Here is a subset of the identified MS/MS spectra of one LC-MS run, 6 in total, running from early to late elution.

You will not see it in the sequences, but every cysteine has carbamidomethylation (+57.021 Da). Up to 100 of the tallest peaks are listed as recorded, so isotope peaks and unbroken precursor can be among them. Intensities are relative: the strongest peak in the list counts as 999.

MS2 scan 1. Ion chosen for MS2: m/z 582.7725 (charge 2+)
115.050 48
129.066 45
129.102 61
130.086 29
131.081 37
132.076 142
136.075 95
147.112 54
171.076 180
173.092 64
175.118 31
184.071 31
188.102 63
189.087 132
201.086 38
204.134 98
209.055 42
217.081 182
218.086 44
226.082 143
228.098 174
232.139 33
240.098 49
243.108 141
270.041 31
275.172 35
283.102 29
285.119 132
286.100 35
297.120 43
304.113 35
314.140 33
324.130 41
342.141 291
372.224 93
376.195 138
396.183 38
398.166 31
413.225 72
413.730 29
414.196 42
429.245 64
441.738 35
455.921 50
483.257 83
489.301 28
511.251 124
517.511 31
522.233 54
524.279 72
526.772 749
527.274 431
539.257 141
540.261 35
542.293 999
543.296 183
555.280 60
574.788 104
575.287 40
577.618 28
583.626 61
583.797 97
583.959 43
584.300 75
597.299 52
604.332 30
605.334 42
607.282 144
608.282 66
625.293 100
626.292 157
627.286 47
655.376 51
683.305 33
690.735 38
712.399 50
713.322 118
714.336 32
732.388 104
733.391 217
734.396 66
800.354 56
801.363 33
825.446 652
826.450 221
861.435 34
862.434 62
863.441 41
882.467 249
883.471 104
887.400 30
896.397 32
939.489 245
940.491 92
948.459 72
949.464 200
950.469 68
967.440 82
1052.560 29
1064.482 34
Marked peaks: y(1)-18 (129.102), y(1)-17 (130.086), y(1) (147.112), a(2) (189.087), b(2) (217.081), b(2) M+1 (218.086), y(2) (275.172), b(3)-18 (286.100), b(3) (304.113), y(4) (489.301), y(5) (604.332), y(7) (732.388), y(8) (861.435), y(9) (948.459)
Sequence: TDSEGADLTQK
Estimated confidence: highly likely, 90%
Competing matches: -
Share of listed intensity explained: 8%

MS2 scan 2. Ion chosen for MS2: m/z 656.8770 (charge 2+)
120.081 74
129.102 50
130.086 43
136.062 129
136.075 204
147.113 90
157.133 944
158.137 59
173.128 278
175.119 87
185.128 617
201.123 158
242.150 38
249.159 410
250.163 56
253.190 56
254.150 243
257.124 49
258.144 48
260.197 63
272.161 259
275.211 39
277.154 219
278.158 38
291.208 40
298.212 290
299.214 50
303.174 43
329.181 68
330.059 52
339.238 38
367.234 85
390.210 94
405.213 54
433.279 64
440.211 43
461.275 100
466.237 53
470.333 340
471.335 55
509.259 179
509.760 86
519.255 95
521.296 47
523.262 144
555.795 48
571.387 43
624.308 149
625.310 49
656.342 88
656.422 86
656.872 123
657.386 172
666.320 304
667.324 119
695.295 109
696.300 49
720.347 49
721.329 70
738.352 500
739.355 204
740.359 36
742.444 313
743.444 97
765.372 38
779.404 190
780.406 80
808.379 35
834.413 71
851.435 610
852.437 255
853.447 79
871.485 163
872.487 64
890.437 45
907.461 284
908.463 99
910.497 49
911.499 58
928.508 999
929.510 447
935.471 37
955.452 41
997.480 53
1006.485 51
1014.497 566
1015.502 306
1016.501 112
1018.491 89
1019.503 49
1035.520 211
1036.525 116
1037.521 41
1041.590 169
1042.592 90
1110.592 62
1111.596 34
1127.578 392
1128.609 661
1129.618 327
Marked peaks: y(1)-18 (129.102), y(1)-17 (130.086), y(1) (147.113), a(2) (157.133), a(2) M+1 (158.137), b(2) (185.128), b(3)-18 (254.150), internal SLG (258.144), y(2) (260.197), b(3) (272.161), b(4)-18 (367.234), y(4) (470.333), y(4) M+1 (471.335), y(10)^2 (521.296), y(5) (571.387), precursor^2 (656.872), y(7) (742.444), y(7) M+1 (743.444), y(8) (871.485), y(8) M+1 (872.487), y(9)-18 (910.497), y(9) (928.508), y(9) M+1 (929.510), y(10) (1041.590), y(10) M+1 (1042.592)
Sequence: AISLGEGNTPLIK
Estimated confidence: almost certain, 99%
Competing matches: -
Share of listed intensity explained: 35%
Likely co-fragmented peptide: AILYLNTGYQR (2+), giving y(1) (175.119), b(3) (298.212), y(2) (303.174), b(4) (461.275), y(3) (466.237), y(4) (523.262), y(5) (624.308), y(6) (738.352), y(7) (851.435), y(8) (1014.497), y(9) (1127.578)

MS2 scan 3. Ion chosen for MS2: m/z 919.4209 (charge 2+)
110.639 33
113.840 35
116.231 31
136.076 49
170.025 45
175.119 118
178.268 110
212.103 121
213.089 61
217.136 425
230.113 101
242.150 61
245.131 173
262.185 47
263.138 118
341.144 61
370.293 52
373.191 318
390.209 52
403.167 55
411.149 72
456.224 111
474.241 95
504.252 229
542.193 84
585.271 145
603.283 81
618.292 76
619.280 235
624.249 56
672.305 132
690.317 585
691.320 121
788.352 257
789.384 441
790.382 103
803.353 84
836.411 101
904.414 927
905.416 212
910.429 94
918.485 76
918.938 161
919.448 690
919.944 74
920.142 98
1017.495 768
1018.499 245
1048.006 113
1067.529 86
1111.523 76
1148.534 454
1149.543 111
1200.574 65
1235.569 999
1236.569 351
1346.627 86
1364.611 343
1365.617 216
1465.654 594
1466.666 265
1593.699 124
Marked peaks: y(1) (175.119), internal QT-18 (212.103), a(2) (217.136), internal QT (230.113), internal IQ (242.150), b(2) (245.131), b(3) (373.191), y(4) (390.209), b(4)-18 (456.224), b(4) (474.241), y(5) (504.252), b(5)-18 (585.271), b(5) (603.283), y(12)^2 (618.292), y(6) (619.280), b(6)-18 (672.305), b(6) (690.317), b(6) M+1 (691.320), y(15)-18^2 (788.352), y(8) (789.384), y(8) M+1 (790.382), y(9) (904.414), y(9) M+1 (905.416), precursor-18^2 (910.429), y(10) (1017.495), y(10) M+1 (1018.499), b(10) (1148.534), b(10) M+1 (1149.543), y(12) (1235.569), y(12) M+1 (1236.569), y(13) (1364.611), y(13) M+1 (1365.617), y(14) (1465.654), y(14) M+1 (1466.666)
Sequence: MIQTESMLDVADNSGAR
Estimated confidence: almost certain, 99%
Competing matches: -
Share of listed intensity explained: 78%

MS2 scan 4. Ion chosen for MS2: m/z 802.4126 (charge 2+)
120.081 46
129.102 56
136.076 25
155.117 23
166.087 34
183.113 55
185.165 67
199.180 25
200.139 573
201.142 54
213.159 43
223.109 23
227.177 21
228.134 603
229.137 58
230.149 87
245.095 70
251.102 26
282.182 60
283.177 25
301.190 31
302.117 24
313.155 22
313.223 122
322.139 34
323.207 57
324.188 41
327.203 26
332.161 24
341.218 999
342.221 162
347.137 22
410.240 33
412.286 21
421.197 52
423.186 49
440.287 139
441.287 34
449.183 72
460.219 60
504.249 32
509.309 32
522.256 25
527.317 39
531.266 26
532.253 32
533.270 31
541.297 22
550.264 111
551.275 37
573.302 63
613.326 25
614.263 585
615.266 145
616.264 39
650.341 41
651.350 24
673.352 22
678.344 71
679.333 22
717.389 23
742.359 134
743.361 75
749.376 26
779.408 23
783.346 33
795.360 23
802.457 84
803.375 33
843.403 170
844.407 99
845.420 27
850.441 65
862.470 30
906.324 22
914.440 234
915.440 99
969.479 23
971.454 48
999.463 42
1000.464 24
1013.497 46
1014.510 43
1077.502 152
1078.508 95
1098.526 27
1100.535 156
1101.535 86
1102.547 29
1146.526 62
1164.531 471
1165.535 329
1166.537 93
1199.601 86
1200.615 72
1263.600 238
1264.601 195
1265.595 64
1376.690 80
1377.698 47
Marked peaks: immonium F (120.081), immonium Y (136.076), y(1) (166.087), internal LV-28 (185.165), internal LL-28 (199.180), a(2) (200.139), a(2) M+1 (201.142), internal LV (213.159), internal SY-28 (223.109), internal LL (227.177), b(2) (228.134), b(2) M+1 (229.137), internal TK (230.149), internal SY (251.102), y(2) (313.155), a(3) (313.223), b(3)-18 (323.207), b(3)-17 (324.188), internal TKP (327.203), b(3) (341.218), b(3) M+1 (342.221), b(4) (440.287), b(4) M+1 (441.287), b(5)-18 (509.309), b(5) (527.317), b(6)-17 (673.352), y(8) (914.440), y(8) M+1 (915.440), y(9) (1077.502), y(9) M+1 (1078.508), y(10)-18 (1146.526), y(10) (1164.531), y(10) M+1 (1165.535), y(10) M+2 (1166.537), y(11) (1263.600), y(11) M+1 (1264.601), y(11) M+2 (1265.595), y(12) (1376.690), y(12) M+1 (1377.698)
Sequence: NLLVSYSTKPMGFF
Estimated confidence: almost certain, 99%
Competing matches: -
Share of listed intensity explained: 61%

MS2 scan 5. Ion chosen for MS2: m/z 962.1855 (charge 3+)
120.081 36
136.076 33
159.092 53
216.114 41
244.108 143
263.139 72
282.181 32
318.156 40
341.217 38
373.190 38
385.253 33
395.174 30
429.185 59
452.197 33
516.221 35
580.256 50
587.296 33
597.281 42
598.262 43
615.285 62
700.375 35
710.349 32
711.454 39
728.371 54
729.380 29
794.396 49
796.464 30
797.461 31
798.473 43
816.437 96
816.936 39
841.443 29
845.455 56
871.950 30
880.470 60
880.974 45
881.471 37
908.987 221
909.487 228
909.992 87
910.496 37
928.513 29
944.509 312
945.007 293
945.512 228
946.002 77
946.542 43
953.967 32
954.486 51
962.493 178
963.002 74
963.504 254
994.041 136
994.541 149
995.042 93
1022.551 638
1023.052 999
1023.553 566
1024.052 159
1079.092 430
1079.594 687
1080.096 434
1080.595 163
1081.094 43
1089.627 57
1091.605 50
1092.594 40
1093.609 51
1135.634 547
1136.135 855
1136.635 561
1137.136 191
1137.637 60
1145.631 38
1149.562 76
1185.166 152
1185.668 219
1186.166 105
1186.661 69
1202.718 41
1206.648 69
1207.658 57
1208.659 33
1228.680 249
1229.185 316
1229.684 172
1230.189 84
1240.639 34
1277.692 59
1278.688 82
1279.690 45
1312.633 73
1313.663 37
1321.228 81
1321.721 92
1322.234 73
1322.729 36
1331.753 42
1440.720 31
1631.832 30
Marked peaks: immonium F (120.081), immonium W (159.092), a(2) (216.114), b(2) (244.108), internal QLV (341.217), b(4) (429.185), b(5) (516.221), a(6) (587.296), b(6)-18 (597.281), b(6)-17 (598.262), b(6) (615.285), a(7) (700.375), b(7)-18 (710.349), b(7) (728.371), b(7) M+1 (729.380), y(14)^2 (816.437), y(14)^2 M+1 (816.936), b(8) (841.443), y(16)-17^2 (871.950), y(16)^2 (880.470), y(16)^2 M+1 (880.974), y(16)^2 M+2 (881.471), y(17)^2 (908.987), y(17)^2 M+1 (909.487), y(17)^2 M+2 (909.992), y(17)^2 M+3 (910.496), y(18)^2 (944.509), y(18)^2 M+1 (945.007), y(18)^2 M+2 (945.512), y(19)^2 (994.041), y(19)^2 M+1 (994.541), y(19)^2 M+2 (995.042), y(20)^2 (1022.551), y(20)^2 M+1 (1023.052), y(20)^2 M+2 (1023.553), y(20)^2 M+3 (1024.052), y(21)^2 (1079.092), y(21)^2 M+1 (1079.594), y(21)^2 M+2 (1080.096), y(21)^2 M+3 (1080.595), y(22)^2 (1135.634), y(22)^2 M+1 (1136.135), y(22)^2 M+2 (1136.635), y(22)^2 M+3 (1137.136), y(23)^2 (1185.166), y(23)^2 M+1 (1185.668), y(23)^2 M+2 (1186.166), y(23)^2 M+3 (1186.661), y(24)^2 (1228.680), y(24)^2 M+1 (1229.185), y(24)^2 M+2 (1229.684), y(24)^2 M+3 (1230.189), y(26)^2 (1321.228), y(26)^2 M+1 (1321.721), y(26)^2 M+2 (1322.234), y(26)^2 M+3 (1322.729)
Sequence: GWGQSVIIGVAGAGQEISTRPFQLVTGR
Estimated confidence: almost certain, 99%
Competing matches: -
Share of listed intensity explained: 82%

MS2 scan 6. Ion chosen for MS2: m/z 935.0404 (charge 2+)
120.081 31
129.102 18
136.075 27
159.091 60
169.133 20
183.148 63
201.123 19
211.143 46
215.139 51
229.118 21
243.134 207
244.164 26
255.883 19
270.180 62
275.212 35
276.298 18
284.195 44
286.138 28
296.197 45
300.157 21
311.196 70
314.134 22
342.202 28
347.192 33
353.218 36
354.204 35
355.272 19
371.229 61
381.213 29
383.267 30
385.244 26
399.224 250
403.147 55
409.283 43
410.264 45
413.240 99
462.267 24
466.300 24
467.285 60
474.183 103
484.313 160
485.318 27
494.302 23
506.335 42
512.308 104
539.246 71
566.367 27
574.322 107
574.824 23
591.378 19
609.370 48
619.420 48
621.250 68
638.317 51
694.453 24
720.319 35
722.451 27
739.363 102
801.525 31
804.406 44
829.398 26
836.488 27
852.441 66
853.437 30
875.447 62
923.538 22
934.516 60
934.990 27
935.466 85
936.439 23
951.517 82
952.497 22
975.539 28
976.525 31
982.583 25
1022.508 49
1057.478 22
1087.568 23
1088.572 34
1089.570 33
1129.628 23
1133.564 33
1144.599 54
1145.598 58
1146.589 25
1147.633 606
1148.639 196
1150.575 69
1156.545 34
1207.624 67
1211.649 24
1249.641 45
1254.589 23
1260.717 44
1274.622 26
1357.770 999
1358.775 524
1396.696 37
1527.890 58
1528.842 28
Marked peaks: y(1)-18 (129.102), immonium Y (136.075), internal LP-28 (183.148), internal TV (201.123), internal LP (211.143), a(2) (215.139), internal EV (229.118), b(2) (243.134), internal VGL (270.180), internal EVG (286.138), internal PVV (296.197), b(3) (342.202), a(4) (371.229), b(4)-18 (381.213), b(4) (399.224), internal IPVV (409.283), a(5) (484.313), a(5) M+1 (485.318), b(5)-18 (494.302), internal PIPVV (506.335), b(5) (512.308), y(4) (539.246), y(10)^2 (574.322), y(10)^2 M+1 (574.824), b(6) (609.370), internal PIPVVI (619.420), y(5) (638.317), a(7) (694.453), b(7) (722.451), y(6) (739.363), y(7) (852.441), y(7) M+1 (853.437), y(8) (951.517), y(10)-18 (1129.628), y(10) (1147.633), y(10) M+1 (1148.639), y(11) (1260.717), y(12) (1357.770), y(12) M+1 (1358.775), y(14) (1527.890)
Sequence: LEVGLPIPVVITVYNDK
Estimated confidence: almost certain, 99%
Competing matches: -
Share of listed intensity explained: 66%

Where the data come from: Digest: trypsin. Precursors were fragmented using HCD; instrument: LTQ Orbitrap.